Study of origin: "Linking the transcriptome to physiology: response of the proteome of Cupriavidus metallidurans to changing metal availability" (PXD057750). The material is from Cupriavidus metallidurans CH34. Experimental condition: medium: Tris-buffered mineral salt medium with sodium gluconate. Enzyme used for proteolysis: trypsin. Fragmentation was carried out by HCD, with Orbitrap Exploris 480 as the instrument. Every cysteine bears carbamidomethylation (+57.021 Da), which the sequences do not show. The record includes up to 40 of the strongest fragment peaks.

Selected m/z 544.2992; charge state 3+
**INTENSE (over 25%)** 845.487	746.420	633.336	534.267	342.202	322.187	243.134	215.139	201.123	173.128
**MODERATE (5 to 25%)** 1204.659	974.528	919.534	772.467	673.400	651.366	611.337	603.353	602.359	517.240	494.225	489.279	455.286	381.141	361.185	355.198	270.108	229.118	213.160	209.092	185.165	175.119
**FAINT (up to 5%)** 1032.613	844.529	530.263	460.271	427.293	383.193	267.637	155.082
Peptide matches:
1. TVEPGDLFVALKGER, probability 99%
PTMs: none
Molecular formula: C73H119N19O23
Calculated monoisotopic mass: 1629.8726 Da
Mass error: +1.9 ppm
Cleavages seen: 11 of 14
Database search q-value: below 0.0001
Protein: UDP-N-acetylmuramoyl-tripeptide--D-alanyl-D-alanine ligase (murF, Q1LIM2)
Observed mass: 1629.876 Da
Order not shown by the fragments: T1-V2, G5-D6, G13-E14
What each peak is: 173.128 -> a2 | 175.119 -> y1 | 201.123 -> b2 | 270.108 -> int PGD | 361.185 -> y3 | 383.193 -> int VEPG | 460.271 -> y8 2+ | 489.279 -> y4 | 530.263 -> int PGDLF | 602.359 -> y5 | 651.366 -> y12 2+ | 673.400 -> y6 | 772.467 -> y7 | 919.534 -> y8 | 1032.613 -> y9 | 1204.659 -> y11
Likely also present: IEVLVPDFR (2+, m/z 544.31): 243.134 -> b2 | 322.187 -> y2 | 342.202 -> b3 | 455.286 -> b4 | 534.267 -> y4 | 633.336 -> y5 | 746.420 -> y6 | 845.487 -> y7 | 974.528 -> y8